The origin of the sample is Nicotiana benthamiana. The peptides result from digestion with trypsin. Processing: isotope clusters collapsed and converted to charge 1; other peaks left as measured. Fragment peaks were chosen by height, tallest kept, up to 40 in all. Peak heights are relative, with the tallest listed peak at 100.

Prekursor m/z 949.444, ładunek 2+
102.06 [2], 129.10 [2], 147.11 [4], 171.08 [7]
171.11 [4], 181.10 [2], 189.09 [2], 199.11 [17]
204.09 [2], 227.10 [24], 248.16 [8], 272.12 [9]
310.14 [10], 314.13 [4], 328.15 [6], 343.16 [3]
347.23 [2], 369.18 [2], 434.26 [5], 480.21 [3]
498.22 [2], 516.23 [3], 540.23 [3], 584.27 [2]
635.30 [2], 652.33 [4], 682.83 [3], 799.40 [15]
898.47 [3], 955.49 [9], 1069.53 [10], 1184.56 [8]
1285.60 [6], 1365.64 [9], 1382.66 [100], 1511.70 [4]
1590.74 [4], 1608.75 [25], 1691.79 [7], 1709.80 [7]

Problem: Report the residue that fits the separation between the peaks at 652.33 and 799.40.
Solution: The gap is 147.07, which matches phenylalanine (F), residue mass 147.07.

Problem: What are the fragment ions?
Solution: 147.11 = y1, 248.16 = y2, 347.23 = y3, 434.26 = y4, 652.33 = y5, 799.40 = y6, 898.47 = y7, 955.49 = y8, 1069.53 = y9, 1184.56 = y10, 1285.60 = y11, 1382.66 = y12, 1511.70 = y13, 1608.75 = y14, 1709.80 = y15, 189.09 = b2, 516.23 = b5, 129.10 = y1-18, 635.30 = y5-17, 584.27 = y10-17(2+), 1365.64 = y12-17, 682.83 = y12-18(2+), 1590.74 = y14-18, 1691.79 = y15-18, 171.08 = b2-18, 272.12 = b3-18, 369.18 = b4-18, 498.22 = b5-18, 171.11 = int(TP-28), 181.10 = int(TP-18), 199.11 = int(TP), 227.10 = int(PE), 310.14 = int(TPE-18), 314.13 = int(PTD), 328.15 = int(TPE), 540.23 = int(PEPTD), 102.06 = E immonium

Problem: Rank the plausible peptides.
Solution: TSTPEPTDNGVFW[Dioxidation]SVTK
Match confidence: 0.90